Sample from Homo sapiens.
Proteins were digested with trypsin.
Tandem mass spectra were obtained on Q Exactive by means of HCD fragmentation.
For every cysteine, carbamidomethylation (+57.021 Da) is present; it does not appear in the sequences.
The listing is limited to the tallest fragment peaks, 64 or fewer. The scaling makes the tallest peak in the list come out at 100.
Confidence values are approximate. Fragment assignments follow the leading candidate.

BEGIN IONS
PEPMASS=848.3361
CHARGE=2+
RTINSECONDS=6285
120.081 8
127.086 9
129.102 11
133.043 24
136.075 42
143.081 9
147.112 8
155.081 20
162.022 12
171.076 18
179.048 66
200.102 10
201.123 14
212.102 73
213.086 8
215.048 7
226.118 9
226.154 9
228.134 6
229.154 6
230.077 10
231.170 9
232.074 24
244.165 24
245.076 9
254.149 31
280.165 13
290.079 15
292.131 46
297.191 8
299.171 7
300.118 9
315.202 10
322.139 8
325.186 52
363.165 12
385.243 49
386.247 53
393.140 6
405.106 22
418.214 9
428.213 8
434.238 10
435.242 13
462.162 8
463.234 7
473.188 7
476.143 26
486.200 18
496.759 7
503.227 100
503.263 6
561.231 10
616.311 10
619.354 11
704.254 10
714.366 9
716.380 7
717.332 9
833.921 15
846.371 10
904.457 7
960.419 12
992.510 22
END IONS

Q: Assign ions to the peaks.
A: {"179.048": "y1+", "292.131": "y2+", "503.227": "y4+", "616.311": "y5+", "232.074": "b2+", "476.143": "b4+", "704.254": "b6+", "486.200": "y4-NH3+", "325.186": "internal LPN", "405.106": "internal CED", "473.188": "internal EDID", "133.043": "Imm-C(cam)"}

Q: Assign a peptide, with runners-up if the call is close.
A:
1. ACEDIDECSLPNIC [0.99]

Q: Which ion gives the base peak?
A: m/z 503.227 = y4+; the last 4 residues (PNIC), charge 1+.